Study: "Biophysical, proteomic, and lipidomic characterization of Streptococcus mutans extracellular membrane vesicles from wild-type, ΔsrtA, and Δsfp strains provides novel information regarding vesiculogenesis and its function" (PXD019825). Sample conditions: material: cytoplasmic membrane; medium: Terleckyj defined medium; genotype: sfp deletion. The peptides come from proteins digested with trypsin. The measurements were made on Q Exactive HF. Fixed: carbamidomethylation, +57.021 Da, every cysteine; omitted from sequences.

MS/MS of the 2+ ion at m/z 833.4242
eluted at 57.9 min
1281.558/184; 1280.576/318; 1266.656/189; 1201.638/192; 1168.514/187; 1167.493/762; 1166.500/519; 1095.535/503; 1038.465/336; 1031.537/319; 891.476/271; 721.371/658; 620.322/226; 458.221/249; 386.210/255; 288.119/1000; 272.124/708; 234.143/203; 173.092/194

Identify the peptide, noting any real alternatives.
TADIGIGM[Oxidation]GITGTEVSK - confident, 99%

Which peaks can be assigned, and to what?
234.143 -> y2; 620.322 -> y6; 721.371 -> y7; 891.476 -> y9; 1095.535 -> y11; 173.092 -> b2; 288.119 -> b3; 458.221 -> b5; 1031.537 -> y11-CH4SO; 1201.638 -> y13-CH4SO

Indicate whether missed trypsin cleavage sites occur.
Missed cleavages: none.